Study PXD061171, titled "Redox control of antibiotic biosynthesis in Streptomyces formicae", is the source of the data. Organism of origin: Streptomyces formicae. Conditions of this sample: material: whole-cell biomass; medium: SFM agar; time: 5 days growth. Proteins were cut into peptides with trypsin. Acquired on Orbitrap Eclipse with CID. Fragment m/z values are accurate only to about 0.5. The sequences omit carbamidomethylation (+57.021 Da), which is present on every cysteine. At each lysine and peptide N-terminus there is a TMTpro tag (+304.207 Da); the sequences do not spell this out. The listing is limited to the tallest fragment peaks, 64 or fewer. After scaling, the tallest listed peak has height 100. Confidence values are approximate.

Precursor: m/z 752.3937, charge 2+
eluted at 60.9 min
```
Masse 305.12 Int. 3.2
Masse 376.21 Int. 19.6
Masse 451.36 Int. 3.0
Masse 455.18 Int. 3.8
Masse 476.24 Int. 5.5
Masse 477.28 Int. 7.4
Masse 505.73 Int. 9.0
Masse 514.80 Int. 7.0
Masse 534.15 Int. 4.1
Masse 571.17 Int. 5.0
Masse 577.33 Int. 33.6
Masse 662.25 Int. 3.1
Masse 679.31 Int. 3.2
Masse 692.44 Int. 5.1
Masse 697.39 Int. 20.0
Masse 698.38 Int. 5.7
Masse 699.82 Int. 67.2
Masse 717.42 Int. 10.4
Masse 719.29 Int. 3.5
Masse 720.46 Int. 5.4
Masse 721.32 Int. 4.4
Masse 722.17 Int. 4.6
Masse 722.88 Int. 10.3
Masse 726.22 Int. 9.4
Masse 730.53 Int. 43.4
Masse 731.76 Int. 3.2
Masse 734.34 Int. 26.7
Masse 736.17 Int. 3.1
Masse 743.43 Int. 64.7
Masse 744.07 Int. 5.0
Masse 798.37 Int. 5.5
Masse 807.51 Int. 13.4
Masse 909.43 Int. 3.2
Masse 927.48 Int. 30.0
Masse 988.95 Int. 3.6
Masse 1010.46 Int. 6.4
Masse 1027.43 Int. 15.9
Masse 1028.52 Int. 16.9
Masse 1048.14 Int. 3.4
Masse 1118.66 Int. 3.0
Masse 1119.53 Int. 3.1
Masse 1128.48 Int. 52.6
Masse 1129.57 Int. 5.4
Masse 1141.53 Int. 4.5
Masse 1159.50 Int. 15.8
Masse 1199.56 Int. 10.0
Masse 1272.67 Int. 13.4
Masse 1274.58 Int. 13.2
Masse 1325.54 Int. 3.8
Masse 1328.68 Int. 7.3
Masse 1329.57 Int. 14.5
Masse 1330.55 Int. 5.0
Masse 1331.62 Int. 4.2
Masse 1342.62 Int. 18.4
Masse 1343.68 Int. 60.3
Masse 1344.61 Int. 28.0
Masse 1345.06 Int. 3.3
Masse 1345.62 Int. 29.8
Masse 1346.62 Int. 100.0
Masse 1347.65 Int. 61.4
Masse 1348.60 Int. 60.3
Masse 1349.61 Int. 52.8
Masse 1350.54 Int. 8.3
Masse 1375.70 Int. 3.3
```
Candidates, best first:
  ATGYTETMLGR | 0.99
Formula: C58[13C]7H107N15[15N]2O21S | Precursor error: +0.3 ppm | Intensity explained: 33% | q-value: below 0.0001 | Protein: DNA polymerase I (polA, A0A291Q672) | Location: 795-805
Marked peaks:
y4	476.24
y5	577.33
y7	807.51
y9	1027.43
y10	1128.48
b1	376.21
b2	477.28
b4	697.39
b5	798.37
b6	927.48
b7	1028.52
b8	1159.50
b9	1272.67
b10	1329.57
b4-H2O	679.31
b6-H2O	909.43
b8-H2O	1141.53
prec-H2O++	743.43
b4 isotope	698.38
y10 isotope	1129.57
b10 isotope	1330.55